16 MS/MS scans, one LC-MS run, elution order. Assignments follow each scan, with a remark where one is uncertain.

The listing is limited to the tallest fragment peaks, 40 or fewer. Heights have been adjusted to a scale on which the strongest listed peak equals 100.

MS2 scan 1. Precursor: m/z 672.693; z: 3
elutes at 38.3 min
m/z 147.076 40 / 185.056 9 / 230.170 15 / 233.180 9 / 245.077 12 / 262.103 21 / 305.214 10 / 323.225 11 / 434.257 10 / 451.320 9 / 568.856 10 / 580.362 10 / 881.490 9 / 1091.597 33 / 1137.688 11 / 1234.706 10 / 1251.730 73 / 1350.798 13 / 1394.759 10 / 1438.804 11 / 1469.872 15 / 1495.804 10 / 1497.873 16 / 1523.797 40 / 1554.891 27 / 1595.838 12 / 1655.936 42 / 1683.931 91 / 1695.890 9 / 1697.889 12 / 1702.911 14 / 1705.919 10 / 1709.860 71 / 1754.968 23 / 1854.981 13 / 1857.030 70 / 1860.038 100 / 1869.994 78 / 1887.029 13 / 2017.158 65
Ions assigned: y1+ 147.076, y2+ 262.103, b4++ 568.856, b5+ 1251.730, b6+ 1350.798, b7+ 1497.873, b8+ 1554.891, b9+ 1683.931, b10+ 1754.968, b11+ 1869.994, y2-NH3+ 245.077, b5-NH3+ 1234.706, a7+ 1469.872, a9+ 1655.936, intact tag 305.214
Candidates:
1. (tmtpro)-RK(tmtpro)QN(deam)DVFGEADQ (likely, 70%)
2. (tmtpro)-R(cit)K(tmtpro)QNDVFGEADQ (long shot, 20%)
3. (tmtpro)-RK(tmtpro)Q(deam)NDVFGEADQ (long shot, 10%)

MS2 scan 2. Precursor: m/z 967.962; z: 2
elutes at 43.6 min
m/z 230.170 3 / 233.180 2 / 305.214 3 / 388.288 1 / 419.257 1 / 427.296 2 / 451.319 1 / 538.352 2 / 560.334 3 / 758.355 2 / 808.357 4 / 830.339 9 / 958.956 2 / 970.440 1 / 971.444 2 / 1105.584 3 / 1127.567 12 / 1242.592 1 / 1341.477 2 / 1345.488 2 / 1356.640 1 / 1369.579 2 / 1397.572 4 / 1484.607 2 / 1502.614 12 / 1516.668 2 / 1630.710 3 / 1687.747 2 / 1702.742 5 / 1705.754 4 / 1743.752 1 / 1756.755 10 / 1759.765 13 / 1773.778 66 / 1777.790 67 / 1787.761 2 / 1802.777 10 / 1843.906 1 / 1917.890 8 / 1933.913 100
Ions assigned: y1+ 451.319, y2+ 538.352, y6+ 1127.567, y7+ 1242.592, y8+ 1356.640, y9+ 1516.668, b1+ 419.257, b4+ 808.357, b8+ 1397.572, b9+ 1484.607, a8+ 1369.579, parent-H2O++ 958.956, intact tag 305.214
Candidates:
1. (tmtpro)-NC(cam)NDFQYESK(tmtpro) with a sodium ion in place of a proton (+21.982 Da); the site is not settled (toss-up, 40%)
2. something else (toss-up, 60%)

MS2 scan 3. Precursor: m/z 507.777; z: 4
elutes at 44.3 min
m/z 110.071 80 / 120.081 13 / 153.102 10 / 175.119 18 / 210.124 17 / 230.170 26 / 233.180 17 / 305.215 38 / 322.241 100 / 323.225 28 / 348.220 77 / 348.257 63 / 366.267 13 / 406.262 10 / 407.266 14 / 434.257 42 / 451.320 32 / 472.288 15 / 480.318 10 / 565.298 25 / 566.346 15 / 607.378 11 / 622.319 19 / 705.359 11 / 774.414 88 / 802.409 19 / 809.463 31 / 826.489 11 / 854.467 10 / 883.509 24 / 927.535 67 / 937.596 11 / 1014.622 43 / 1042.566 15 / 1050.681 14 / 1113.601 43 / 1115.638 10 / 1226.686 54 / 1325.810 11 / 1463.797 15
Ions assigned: y1+ 175.119, y4+ 472.288, y7+ 826.489, y8+ 927.535, y9+ 1042.566, y10+ 1113.601, y11+ 1226.686, y14+ 1463.797, b1+ 434.257, b2+ 565.298, b3+ 622.319, b4+ 705.359, b5+ 802.409, y7-NH3+ 809.463, a1+ 406.262, a5+ 774.414, intact tag 305.215
Candidates:
1. (tmtpro)-EMGT(-h2o)PLADTPTRPVTR (very likely, 85%)
2. something else (long shot, 15%)
Backbone bonds with an ion: 11 of 15
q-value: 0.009

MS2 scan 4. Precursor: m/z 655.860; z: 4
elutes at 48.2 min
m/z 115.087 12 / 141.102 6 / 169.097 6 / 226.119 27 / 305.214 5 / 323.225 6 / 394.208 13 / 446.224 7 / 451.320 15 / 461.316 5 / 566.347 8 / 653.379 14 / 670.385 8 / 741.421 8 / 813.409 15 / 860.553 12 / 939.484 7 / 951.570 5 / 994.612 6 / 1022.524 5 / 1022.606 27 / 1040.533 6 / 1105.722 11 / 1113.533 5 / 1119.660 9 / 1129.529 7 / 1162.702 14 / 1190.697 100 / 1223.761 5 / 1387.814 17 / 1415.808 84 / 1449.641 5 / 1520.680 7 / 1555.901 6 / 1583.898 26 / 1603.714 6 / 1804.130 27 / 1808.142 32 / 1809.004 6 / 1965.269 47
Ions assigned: y5+ 446.224, b1+ 461.316, b6+ 951.570, b7+ 1022.606, b8+ 1119.660, b9+ 1190.697, b11+ 1415.808, b13+ 1583.898, b15+ 1809.004, a7+ 994.612, a9+ 1162.702, a11+ 1387.814, a13+ 1555.901, int. PA-CO 141.102, int. PA 169.097, int. PQ 226.119, int. PPAQ 394.208, intact tag 305.214
Candidates:
1. (tmtpro)-RPPPAQAPAPQPAPQPAPTPSVGS (very likely, 90%)
Backbone bonds with an ion: 9 of 23
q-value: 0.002

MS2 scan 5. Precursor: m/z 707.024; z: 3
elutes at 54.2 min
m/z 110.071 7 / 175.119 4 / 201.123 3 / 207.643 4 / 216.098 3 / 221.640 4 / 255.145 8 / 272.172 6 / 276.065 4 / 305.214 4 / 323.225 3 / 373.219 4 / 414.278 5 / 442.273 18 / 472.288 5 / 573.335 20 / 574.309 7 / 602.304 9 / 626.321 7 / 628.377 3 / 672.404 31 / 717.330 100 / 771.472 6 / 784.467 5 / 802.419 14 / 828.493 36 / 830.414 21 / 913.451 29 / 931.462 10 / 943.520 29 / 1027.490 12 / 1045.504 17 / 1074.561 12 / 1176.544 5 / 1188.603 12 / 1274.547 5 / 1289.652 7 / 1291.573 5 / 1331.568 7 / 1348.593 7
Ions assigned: y1+ 175.119, y2+ 272.172, y3+ 373.219, y4+ 472.288, y5+ 573.335, y6+ 672.404, y7+ 771.472, y8+ 828.493, y9+ 943.520, y10+ 1074.561, y11+ 1188.603, y12+ 1289.652, b1+ 442.273, b1++ 221.640, b2+ 602.304, b3+ 717.330, b4+ 830.414, b5+ 931.462, b6+ 1045.504, b7+ 1176.544, b8+ 1291.573, b9+ 1348.593, y2-NH3+ 255.145, b5-H2O+ 913.451, b6-H2O+ 1027.490, b8-NH3+ 1274.547, b9-NH3+ 1331.568, a1+ 414.278, a2+ 574.309, a4+ 802.419, int. VT 201.123, int. TN 216.098, int. C(cam)D 276.065, imm(H) 110.071, intact tag 305.214
Candidates:
1. (tmtpro)-HC(cam)DLTNMDGVVTVTPR (near certain, 99%)
Backbone bonds with an ion: 15 of 15
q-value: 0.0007

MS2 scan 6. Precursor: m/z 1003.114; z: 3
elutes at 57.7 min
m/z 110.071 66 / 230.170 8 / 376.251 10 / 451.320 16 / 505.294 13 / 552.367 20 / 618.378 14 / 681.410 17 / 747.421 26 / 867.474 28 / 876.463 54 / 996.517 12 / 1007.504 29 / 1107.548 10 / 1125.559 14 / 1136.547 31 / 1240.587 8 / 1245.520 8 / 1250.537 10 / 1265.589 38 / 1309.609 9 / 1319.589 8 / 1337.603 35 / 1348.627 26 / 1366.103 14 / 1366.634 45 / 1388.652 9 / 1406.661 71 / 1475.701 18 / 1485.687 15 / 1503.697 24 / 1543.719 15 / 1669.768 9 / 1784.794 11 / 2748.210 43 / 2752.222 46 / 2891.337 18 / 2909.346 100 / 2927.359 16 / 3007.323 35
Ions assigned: y1+ 451.320, y2+ 552.367, y3+ 681.410, y5+ 867.474, y6+ 996.517, y7+ 1125.559, y8+ 1240.587, b1+ 376.251, b2+ 505.294, b3+ 618.378, b4+ 747.421, b5+ 876.463, b6+ 1007.504, b7+ 1136.547, b8+ 1265.589, b9+ 1366.634, b10+ 1503.697, y7-H2O+ 1107.548, y9-H3PO4+ 1309.609, y10-H3PO4+ 1406.661, y11-H3PO4+ 1543.719, b9-H2O+ 1348.627, b10-H2O+ 1485.687, b12-H3PO4+ 1669.768, b13-H3PO4+ 1784.794, a10+ 1475.701, parent+ 3007.323, imm(H) 110.071
Candidates:
1. (tmtpro)-AELEEMEETHPS(ph)DEEGEETK(tmtpro) (near certain, 99%)
Backbone bonds with an ion: 17 of 19
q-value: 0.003

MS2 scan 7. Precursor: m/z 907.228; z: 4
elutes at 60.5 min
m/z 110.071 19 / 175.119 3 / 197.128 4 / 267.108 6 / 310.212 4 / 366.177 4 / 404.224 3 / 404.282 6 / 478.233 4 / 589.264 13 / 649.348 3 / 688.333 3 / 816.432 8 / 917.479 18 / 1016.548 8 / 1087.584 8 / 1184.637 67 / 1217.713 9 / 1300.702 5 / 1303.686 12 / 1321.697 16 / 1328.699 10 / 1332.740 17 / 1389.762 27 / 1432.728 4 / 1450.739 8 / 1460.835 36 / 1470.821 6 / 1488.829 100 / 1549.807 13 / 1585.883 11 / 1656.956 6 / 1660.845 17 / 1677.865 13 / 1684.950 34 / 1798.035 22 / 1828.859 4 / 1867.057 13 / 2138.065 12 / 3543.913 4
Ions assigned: y1+ 175.119, y3+ 404.224, y7+ 816.432, y8+ 917.479, y9+ 1016.548, y10+ 1087.584, y11+ 1184.637, y12+ 1321.697, y13+ 1450.739, y14+ 1549.807, y15+ 1677.865, y16+ 1828.859, y19+ 2138.065, b1+ 404.282, b5+ 1217.713, b6+ 1332.740, b7+ 1389.762, b8+ 1488.829, b9+ 1585.883, b10+ 1684.950, b11+ 1798.035, y12-H2O+ 1303.686, y13-H2O+ 1432.728, y15-NH3+ 1660.845, b8-H2O+ 1470.821, a8+ 1460.835, a10+ 1656.956, int. VP 197.128, int. EH 267.108, int. PVI 310.212, int. VEH 366.177, int. PVIC(triox)Q 589.264, int. PVIC(triox)QV 688.333, imm(H) 110.071
Candidates:
1. (tmtpro)-VHK(tmtpro)EDDGVPVIC(triox)QVEHPAVTGNLQTQR (very likely, 90%)
Backbone bonds with an ion: 19 of 26
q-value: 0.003

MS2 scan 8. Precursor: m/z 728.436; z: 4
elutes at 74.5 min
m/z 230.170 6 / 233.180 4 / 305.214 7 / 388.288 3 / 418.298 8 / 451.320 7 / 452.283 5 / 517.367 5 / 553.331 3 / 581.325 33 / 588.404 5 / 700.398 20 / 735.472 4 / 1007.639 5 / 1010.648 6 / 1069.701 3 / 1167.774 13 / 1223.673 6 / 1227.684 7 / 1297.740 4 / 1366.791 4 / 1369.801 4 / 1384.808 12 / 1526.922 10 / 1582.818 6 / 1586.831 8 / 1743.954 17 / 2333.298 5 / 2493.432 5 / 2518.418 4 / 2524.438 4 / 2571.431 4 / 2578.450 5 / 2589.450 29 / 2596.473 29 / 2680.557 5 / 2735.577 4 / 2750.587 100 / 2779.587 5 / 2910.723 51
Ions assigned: y1+ 451.320, y3+ 1069.701, y6+ 1384.808, y9+ 1743.954, y13+ 2493.432, b1+ 418.298, b2+ 517.367, b3+ 588.404, b4+ 735.472, b5+ 1167.774, b8+ 1526.922, y6-H2O+ 1366.791, parent+ 2910.723, intact tag 305.214
Candidates:
1. (tmtpro)-IVAFK(tmtpro)PFDGEEWK(tmtpro)K(tmtpro) (near certain, 99%)
Backbone bonds with an ion: 8 of 13
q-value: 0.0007

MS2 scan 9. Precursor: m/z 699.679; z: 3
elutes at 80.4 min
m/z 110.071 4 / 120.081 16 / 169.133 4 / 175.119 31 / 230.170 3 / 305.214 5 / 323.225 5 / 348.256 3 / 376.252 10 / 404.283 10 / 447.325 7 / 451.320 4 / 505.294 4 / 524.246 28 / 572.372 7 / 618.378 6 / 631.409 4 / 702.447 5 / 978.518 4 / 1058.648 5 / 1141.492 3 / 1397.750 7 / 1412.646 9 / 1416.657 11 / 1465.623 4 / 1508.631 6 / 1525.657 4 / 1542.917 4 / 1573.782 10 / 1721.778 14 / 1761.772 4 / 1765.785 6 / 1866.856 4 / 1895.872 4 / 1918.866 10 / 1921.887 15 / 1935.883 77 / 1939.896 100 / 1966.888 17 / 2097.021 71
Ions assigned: y1+ 175.119, y4+ 524.246, y13+ 1525.657, y15+ 1721.778, b1+ 376.252, b3+ 572.372, b7+ 978.518, b12+ 1573.782, y13-NH3+ 1508.631, a1+ 348.256, parent+ 2097.021, imm(F) 120.081, intact tag 305.214
Candidates:
1. (tmtpro)-APVPTGEVYFADSFDR and a sodium ion in place of a proton (+21.982 Da), position not fixed by the fragments (toss-up, 40%)
2. something else (toss-up, 60%)

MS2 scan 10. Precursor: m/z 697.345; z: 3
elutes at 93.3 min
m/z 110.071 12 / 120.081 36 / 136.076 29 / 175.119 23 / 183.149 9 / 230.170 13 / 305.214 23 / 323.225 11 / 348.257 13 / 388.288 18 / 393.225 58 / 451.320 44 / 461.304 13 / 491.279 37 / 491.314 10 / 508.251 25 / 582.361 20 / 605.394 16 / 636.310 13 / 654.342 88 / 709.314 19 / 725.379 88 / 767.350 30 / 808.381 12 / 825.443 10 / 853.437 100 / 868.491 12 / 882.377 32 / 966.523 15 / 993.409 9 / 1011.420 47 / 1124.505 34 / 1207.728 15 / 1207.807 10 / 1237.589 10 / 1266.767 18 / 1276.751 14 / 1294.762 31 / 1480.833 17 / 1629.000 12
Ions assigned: y1+ 175.119, y3+ 393.225, y4+ 508.251, y5+ 636.310, y6+ 767.350, y7+ 882.377, y8+ 1011.420, y9+ 1124.505, y10+ 1237.589, b2+ 491.279, b3+ 654.342, b4+ 725.379, b5+ 853.437, b6+ 966.523, y8-H2O+ 993.409, a1+ 348.257, a5+ 825.443, imm(F) 120.081, imm(Y) 136.076, intact tag 305.214
Candidates:
1. (tmtpro)-ADYAQLLEDMQN(deam)AFR (near certain, 99%)
Backbone bonds with an ion: 12 of 14
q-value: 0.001

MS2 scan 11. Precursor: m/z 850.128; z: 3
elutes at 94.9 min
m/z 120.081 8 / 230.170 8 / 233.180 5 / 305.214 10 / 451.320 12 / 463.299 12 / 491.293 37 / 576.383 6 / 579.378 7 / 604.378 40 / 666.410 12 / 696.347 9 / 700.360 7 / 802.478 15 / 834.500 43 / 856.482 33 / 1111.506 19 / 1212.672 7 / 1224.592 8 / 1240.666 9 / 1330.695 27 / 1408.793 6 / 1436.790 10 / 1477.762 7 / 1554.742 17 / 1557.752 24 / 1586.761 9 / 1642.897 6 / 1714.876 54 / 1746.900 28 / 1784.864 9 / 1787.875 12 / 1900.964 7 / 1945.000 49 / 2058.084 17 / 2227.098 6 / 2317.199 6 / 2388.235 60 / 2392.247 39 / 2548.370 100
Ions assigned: y1+ 451.320, y3+ 579.378, y4+ 666.410, y6+ 834.500, y10+ 1330.695, y11+ 1477.762, y14+ 1746.900, y16+ 1945.000, y17+ 2058.084, b1+ 491.293, b2+ 604.378, b4+ 802.478, b12+ 1714.876, a1+ 463.299, a2+ 576.383, parent+ 2548.370, imm(F) 120.081, intact tag 305.214
Candidates:
1. (tmtpro)-WLPTPATFPVYDPASGAK(tmtpro) + a sodium ion in place of a proton (+21.982 Da) (site open) (very likely, 90%)

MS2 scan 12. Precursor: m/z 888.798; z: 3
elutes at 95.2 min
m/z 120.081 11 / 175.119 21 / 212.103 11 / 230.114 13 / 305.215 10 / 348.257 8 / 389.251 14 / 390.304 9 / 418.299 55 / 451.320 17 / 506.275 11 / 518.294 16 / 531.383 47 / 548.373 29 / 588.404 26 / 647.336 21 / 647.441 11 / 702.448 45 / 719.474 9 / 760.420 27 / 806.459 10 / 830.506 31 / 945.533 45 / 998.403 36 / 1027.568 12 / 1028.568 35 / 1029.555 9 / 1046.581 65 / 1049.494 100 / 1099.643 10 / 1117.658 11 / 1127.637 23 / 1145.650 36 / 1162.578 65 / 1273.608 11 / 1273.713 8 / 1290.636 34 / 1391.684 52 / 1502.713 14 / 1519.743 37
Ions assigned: y1+ 175.119, y3+ 389.251, y4+ 518.294, y5+ 647.336, y6+ 760.420, y8+ 1049.494, y9+ 1162.578, y10+ 1290.636, y11+ 1391.684, y12+ 1519.743, b1+ 418.299, b2+ 531.383, b3+ 588.404, b4+ 702.448, b5+ 830.506, b6+ 945.533, b7+ 1046.581, b8+ 1145.650, b9+ 1273.713, y10-NH3+ 1273.608, y12-NH3+ 1502.713, b7-H2O+ 1028.568, b7-NH3+ 1029.555, b8-H2O+ 1127.637, a1+ 390.304, a8+ 1117.658, int. QT-H2O 212.103, int. QT 230.114, intact tag 305.215
Candidates:
1. (tmtpro)-ILGNQDTVQTQIC(cam)ELEETIR (near certain, 99%)
Backbone bonds with an ion: 17 of 19
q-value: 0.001

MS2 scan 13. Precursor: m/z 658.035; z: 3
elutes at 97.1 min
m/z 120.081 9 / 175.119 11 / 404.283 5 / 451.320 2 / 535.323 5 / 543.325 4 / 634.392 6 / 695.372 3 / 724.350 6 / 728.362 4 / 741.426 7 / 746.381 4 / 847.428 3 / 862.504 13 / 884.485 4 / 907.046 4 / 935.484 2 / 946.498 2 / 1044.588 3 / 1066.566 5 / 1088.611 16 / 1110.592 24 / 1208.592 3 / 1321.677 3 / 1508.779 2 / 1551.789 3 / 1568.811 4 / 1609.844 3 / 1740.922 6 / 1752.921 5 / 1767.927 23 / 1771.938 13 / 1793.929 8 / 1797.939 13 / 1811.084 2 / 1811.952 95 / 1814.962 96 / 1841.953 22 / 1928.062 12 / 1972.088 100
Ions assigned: y1+ 175.119, y5+ 543.325, y7+ 741.426, y10+ 1088.611, y14+ 1568.811, b1+ 404.283, b2+ 535.323, b3+ 634.392, b5+ 884.485, y11-NH3+ 1208.592, y12-NH3+ 1321.677, y14-NH3+ 1551.789, parent+ 1972.088, imm(F) 120.081
Candidates:
1. (tmtpro)-VMVLDFVTPTPLGTR with a sodium ion in place of a proton (+21.982 Da); the site is not settled (toss-up, 40%)
2. something else (toss-up, 60%)

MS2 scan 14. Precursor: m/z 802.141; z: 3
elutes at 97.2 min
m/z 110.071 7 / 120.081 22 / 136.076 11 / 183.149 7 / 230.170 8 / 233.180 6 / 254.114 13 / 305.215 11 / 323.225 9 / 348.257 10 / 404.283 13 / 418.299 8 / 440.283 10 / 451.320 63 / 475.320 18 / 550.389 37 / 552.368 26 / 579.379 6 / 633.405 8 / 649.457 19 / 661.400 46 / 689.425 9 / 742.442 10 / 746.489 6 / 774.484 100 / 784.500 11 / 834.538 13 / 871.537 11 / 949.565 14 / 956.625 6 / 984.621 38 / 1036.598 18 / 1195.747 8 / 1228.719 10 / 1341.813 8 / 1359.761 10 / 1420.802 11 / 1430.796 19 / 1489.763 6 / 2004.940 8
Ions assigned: y1+ 451.320, y2+ 550.389, y3+ 649.457, y5+ 834.538, y6+ 949.565, y7+ 1036.598, y11+ 1420.802, b1+ 404.283, b2+ 475.320, b3+ 661.400, b4+ 774.484, b5+ 871.537, b6+ 984.621, a3+ 633.405, a4+ 746.489, a6+ 956.625, intact tag 305.215
Candidates:
1. (tmtpro)-VAWLPLPSSLSN(deam)GQVVK(tmtpro) (near certain, 99%)
Backbone bonds with an ion: 12 of 16
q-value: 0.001

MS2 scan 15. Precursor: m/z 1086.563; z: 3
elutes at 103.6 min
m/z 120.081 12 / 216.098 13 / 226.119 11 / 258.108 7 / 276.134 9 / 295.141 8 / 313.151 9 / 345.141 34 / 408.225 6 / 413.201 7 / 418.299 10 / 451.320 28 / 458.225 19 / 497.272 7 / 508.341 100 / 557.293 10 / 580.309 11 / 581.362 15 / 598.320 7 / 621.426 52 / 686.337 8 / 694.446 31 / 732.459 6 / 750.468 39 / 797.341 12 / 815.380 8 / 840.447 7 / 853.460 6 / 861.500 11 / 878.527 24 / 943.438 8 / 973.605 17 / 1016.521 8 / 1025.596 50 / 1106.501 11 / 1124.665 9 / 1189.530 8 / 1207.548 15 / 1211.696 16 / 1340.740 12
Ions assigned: y1+ 451.320, y2+ 508.341, y3+ 621.426, y4+ 750.468, y5+ 878.527, y6+ 1025.596, y7+ 1124.665, y8+ 1211.696, y9+ 1340.740, b2+ 216.098, b3+ 345.141, b4+ 458.225, b5+ 557.293, b6+ 686.337, b7+ 815.380, b8+ 943.438, b9+ 1106.501, b10+ 1207.548, y4-H2O+ 732.459, y5-NH3+ 861.500, b10-H2O+ 1189.530, int. PQ 226.119, int. EQ 258.108, int. FQ 276.134, int. PQS-H2O 295.141, int. PQS 313.151, int. PQSLA 497.272, int. PQSLAT 598.320, imm(F) 120.081
Candidates:
1. TNEIVEEQYTPQSLATLESVFQELGK(tmtpro) (near certain, 99%)
Backbone bonds with an ion: 18 of 25
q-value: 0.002

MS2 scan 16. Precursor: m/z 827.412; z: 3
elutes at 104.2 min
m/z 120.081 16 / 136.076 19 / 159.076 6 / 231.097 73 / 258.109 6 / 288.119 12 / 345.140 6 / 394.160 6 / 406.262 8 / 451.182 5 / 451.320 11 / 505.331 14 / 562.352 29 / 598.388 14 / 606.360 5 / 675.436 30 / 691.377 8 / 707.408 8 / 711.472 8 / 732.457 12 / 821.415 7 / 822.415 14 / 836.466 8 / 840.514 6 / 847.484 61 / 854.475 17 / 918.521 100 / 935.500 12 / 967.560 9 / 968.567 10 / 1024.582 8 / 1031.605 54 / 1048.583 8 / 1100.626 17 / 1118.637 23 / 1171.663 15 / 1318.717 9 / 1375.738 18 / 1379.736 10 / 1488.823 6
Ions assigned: y2+ 231.097, y3+ 394.160, b1+ 406.262, b2+ 505.331, b3+ 562.352, b4+ 675.436, b5+ 732.457, b6+ 847.484, b7+ 918.521, b8+ 1031.605, b9+ 1118.637, b11+ 1318.717, b12+ 1375.738, b13+ 1488.823, b9-H2O+ 1100.626, b10-H2O+ 1171.663, int. SA 159.076, int. AEG 258.109, int. SAE 288.119, int. SAEG 345.140, int. YSEA 451.182, imm(F) 120.081, imm(Y) 136.076
Candidates:
1. (tmtpro)-TVGLGDAISAEGLFYSEAYPD isolated at M+1 (near certain, 99%)
Backbone bonds with an ion: 14 of 20
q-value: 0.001

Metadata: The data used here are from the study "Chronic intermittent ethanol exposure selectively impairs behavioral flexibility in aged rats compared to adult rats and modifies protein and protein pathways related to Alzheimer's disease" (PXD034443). Source species: Rattus norvegicus. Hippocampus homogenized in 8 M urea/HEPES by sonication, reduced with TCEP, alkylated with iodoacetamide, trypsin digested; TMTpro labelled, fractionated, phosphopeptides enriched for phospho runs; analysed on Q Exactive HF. Conditions of this sample: material: hippocampus; time: aged (70 weeks old at start); tmt mix: ethanol gavage and water gavage rats; fraction: 20. Cleavage enzyme: trypsin. Acquired on Q Exactive HF.